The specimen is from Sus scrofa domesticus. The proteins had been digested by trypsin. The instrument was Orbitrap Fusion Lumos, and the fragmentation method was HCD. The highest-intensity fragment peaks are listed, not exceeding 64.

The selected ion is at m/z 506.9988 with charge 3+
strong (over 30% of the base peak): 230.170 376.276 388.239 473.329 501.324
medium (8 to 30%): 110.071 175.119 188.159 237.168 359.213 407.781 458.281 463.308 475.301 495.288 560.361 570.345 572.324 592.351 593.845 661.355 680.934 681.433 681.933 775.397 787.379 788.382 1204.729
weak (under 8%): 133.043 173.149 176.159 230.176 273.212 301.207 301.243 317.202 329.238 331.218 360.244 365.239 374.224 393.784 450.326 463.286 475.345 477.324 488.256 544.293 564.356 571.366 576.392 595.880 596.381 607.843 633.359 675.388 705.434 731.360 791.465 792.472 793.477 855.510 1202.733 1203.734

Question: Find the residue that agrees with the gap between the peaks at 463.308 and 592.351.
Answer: Subtraction gives 129.043, which matches the residue mass of glutamate (E) (129.043).

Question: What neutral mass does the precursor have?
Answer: That works out to 1517.975 Da: (m/z − 1.00728) × 3.

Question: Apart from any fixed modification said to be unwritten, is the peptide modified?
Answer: Yes, the peptide has a TMT 6/10/11-plex tag on the N-terminus, a TMT 6/10/11-plex tag on K2 and a TMT 6/10/11-plex tag on K7.

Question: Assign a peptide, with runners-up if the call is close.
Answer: (+229.16)-VK(+229.16)QIESK(+229.16)
How sure: almost certain

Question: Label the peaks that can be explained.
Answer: 230.170: cleaved tag, 376.276: y1, 501.324: precursor-NH3³⁺, 463.308: y2, 592.351: y3, 407.781: b3²⁺, 301.243: a1, 329.238: b1, 596.381: y6²⁺ isotope, 705.434: y4, 595.880: y6²⁺
Likely co-fragmented peptide: (+229.16)-SALC(+57.02)NADSPK(+229.16) [z=3] - 388.239: b2, 473.329: y2, 560.361: y3, 661.355: b4, 675.388: y4, 775.397: b5